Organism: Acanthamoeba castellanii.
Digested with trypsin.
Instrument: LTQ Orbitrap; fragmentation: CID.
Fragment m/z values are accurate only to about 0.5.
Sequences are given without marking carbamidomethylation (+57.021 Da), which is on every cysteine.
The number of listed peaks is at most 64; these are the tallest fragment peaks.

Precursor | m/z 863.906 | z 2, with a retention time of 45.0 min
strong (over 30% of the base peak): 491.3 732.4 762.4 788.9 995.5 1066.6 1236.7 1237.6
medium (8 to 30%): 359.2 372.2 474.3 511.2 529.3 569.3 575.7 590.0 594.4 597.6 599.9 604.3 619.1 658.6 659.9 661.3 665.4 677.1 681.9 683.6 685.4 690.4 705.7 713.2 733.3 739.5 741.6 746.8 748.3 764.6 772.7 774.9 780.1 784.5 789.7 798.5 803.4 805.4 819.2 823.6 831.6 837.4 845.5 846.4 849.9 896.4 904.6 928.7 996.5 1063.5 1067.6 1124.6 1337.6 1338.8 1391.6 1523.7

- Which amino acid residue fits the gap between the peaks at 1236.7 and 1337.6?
  The step is 100.9; threonine (T) has residue mass 101.0 and matches it.

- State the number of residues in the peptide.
  Peptide length = 17 residues.

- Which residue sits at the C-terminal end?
  N, that is, asparagine.

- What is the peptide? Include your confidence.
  {"IDDHIACAVAGITADAN": "very high"}

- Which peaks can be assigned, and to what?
  y5 (491.3) | y6 +I (604.3) | y7 +G (661.3) | y8 +A (732.4) | y9 +V (831.6) | b5 (594.4) | b6 +A (665.4) | b8 +CA (896.4) | b9 +V (995.5) | b10 +A (1066.6) | b12 +GI (1236.7) | b13 +T (1337.6) | b15 +AD (1523.7) | b15^2+ (762.4) | y4-H2O (372.2) | y5-NH3 (474.3) | b16-H2O^2+ (788.9) | y8 iso1 (733.3) | b9 iso1 (996.5) | b10 iso1 (1067.6) | b12 iso1 (1237.6) | b13 iso1 (1338.8)

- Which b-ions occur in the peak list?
  b5, b6, b8, b9, b10, b12, b13 and b15.